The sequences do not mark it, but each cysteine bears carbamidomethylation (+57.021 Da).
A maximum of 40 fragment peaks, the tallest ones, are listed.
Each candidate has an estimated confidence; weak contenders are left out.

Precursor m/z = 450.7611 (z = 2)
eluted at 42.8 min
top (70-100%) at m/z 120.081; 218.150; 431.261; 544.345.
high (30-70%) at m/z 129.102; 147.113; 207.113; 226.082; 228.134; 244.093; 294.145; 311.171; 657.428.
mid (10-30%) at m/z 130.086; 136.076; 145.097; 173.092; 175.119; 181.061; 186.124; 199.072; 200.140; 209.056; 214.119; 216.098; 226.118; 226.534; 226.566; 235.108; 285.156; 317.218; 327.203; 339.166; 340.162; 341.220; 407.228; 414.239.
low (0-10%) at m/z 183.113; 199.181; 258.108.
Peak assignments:
* 147.113 = y1
* 218.150 = y2
* 317.218 = y3
* 431.261 = y4
* 544.345 = y5
* 657.428 = y6
* 244.093 = b2
* 129.102 = y1-H2O
* 130.086 = y1-NH3
* 200.140 = y2-H2O
* 414.239 = y4-NH3
* 226.082 = b2-H2O
* 339.166 = b3-H2O
* 216.098 = a2
* 186.124 = internal NV-CO
* 214.119 = internal NV
* 228.134 = internal NI
* 285.156 = internal NVA
* 327.203 = internal LNV
* 341.220 = internal NIL
Possible peptides: {"ENILNVAK": 0.99}
Mods: none; Molecular formula: C39H69N11O13; Monoisotopic mass: 899.5076 Da; Explained intensity: 62%; Bond coverage: 6 of 7; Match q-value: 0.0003; Source protein: TldD/PmbA family protein (CBS1_07075, A0ABX5QSL0); Protein positions: 76-83; Taxon: Fervidobacterium changbaicum; Precursor neutral mass: 899.508 Da

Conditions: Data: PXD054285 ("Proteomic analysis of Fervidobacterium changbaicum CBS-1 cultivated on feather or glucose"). Sampled organism(s): Fervidobacterium changbaicum. Recorded for this sample: strain: CBS-1; genome: CP026721. Protein cleavage by trypsin. Acquisition instrument: Orbitrap Exploris 480.